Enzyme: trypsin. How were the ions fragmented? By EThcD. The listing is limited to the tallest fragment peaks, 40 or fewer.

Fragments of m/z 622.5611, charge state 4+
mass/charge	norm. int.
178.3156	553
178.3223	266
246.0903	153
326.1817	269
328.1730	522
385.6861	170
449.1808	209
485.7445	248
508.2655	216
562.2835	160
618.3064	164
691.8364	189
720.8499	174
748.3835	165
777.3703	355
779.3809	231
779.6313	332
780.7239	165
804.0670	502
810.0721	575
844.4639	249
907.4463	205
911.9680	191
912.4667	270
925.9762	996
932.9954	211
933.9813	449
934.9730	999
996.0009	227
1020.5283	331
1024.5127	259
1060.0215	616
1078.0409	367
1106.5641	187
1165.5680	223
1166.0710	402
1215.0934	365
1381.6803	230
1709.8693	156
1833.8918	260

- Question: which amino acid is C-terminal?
  Arginine [R].

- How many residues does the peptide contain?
  Number of residues: 21.

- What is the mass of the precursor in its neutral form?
  2486.215 Da, i.e. (m/z − 1.00728) × 4.

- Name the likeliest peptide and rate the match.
  #1 MNADLILFNGQFHTVDRENPR [99%]

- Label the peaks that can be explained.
  b2+ 246.09, z5++ 328.17, z6++ 385.69, c4+ 449.18, z8++ 485.74, y9++ 562.28, p-NH3++++ 618.31, z11++ 691.84, z13++ 777.37, z20+++ 780.72, z15++ 907.45, z17++ 1020.53, c18++ 1060.02, z18++ 1078.04, c10+ 1106.56, c20++ 1165.57, c20++ isotope 1166.07, c12+ 1381.68, c16+ 1833.89